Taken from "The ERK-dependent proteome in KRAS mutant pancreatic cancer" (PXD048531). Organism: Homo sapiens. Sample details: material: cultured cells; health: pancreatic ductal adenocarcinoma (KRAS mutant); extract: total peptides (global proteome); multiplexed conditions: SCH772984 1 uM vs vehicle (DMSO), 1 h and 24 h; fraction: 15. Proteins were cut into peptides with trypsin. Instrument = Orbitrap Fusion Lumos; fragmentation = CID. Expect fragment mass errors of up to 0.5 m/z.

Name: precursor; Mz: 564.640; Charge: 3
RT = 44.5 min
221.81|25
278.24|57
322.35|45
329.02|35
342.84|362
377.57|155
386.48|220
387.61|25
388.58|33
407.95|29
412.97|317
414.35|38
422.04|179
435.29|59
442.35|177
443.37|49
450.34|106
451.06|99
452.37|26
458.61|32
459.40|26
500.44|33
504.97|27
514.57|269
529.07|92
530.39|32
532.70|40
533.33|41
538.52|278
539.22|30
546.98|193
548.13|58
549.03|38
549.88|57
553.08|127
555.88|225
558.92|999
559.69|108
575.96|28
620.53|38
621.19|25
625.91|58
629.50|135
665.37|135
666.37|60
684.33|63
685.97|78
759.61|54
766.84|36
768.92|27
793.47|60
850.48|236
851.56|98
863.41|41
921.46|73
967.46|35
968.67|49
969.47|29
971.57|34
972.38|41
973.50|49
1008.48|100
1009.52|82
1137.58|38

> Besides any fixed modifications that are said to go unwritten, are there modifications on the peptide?
Yes, the peptide has a TMTpro tag on the N-terminus.

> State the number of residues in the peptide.
12 amino acid residues.

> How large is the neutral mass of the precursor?
Mass (neutral) 1690.898 Da, computed as (m/z − 1.00728) × 3.

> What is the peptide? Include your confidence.
[TMTpro]-HLESAGQTEIFR
Match confidence: 99%

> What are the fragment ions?
278.24 -> b2++, 342.84 -> b3++, 386.48 -> b4++, 412.97 -> b5-H2O++, 414.35 -> a1, 422.04 -> b5++, 435.29 -> y3, 442.35 -> b1, 443.37 -> b1 13C, 450.34 -> b6++, 504.97 -> y9++, 514.57 -> b7++, 555.88 -> b8-H2O++, 558.92 -> precursor-H2O+++, 625.91 -> y11++, 629.50 -> b9++, 665.37 -> y5, 684.33 -> b3, 685.97 -> b10++, 759.61 -> b11++, 793.47 -> y6, 850.48 -> y7, 851.56 -> y7 13C, 921.46 -> y8, 1008.48 -> y9, 1137.58 -> y10

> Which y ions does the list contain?
y3, y5, y6, y7, y8, y9, y10 and y11.

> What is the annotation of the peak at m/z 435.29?
m/z 435.29 is assigned as y3, that is, the last 3 residues (IFR), charge 1+.

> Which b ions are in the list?
b1, b2, b3, b4, b5, b6, b7, b9, b10 and b11.

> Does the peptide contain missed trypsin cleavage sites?
No, none.